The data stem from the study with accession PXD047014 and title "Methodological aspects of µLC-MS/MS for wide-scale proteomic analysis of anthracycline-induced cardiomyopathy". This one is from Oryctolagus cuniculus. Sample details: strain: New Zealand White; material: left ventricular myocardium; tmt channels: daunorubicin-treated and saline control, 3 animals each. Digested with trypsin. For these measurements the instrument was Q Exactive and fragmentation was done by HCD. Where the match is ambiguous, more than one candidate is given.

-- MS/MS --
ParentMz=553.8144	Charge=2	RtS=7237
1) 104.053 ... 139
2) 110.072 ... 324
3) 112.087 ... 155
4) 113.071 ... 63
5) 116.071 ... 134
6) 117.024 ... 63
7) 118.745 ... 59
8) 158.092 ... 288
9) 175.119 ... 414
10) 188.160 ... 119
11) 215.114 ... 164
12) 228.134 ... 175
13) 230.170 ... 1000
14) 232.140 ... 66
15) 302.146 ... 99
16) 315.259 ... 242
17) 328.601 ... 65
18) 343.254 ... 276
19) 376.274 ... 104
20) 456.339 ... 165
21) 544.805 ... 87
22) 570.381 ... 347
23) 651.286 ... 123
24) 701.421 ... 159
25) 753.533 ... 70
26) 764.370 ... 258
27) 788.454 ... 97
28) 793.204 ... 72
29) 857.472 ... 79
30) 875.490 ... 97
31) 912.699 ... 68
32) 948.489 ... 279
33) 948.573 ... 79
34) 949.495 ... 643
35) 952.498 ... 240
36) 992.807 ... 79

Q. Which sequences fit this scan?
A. (tmt)-ILNMSSGR
Est. probability: 99%

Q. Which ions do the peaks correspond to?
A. 175.119 [y1], 232.140 [y2], 651.286 [y6], 764.370 [y7], 343.254 [b1], 456.339 [b2], 570.381 [b3], 701.421 [b4], 788.454 [b5], 875.490 [b6], 158.092 [y1-NH3], 215.114 [y2-NH3], 302.146 [y3-NH3], 857.472 [b6-H2O], 315.259 [a1], 544.805 [precursor-H2O^2], 228.134 [int(LN)], 104.053 [imm. M], 112.087 [imm. R-NH3], 230.170 [intact tag]

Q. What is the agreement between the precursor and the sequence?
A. By calculation the m/z is 553.8131, which means an error of +2.3 ppm.

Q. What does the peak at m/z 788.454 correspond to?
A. m/z: 788.454 | Ion: b5 | Description: the first 5 residues (ILNMS), charge 1+